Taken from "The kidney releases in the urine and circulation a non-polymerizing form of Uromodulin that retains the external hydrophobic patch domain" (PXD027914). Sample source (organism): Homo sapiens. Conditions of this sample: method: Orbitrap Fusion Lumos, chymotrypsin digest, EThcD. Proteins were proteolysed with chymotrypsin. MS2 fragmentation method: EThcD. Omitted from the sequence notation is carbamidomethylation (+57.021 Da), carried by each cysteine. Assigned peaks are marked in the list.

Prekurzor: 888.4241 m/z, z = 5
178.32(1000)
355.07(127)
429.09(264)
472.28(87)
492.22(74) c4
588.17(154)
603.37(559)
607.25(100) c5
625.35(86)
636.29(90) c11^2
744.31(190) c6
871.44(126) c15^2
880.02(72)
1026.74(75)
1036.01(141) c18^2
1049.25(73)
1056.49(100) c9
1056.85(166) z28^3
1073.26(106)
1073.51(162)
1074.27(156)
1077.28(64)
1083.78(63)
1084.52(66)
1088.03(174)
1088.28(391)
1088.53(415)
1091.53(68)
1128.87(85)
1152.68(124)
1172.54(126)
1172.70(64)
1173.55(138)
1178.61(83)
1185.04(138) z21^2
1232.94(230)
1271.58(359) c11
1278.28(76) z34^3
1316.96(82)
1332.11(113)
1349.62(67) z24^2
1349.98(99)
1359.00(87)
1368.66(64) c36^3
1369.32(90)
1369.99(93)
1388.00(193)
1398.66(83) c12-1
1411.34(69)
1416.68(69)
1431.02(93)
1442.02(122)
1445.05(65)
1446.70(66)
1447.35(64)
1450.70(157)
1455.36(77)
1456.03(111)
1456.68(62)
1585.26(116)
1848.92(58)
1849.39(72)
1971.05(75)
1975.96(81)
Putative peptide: TCNVDHKPSNTKVDKTVERKCCVECPPCPAPPVAGPSVF (0.60)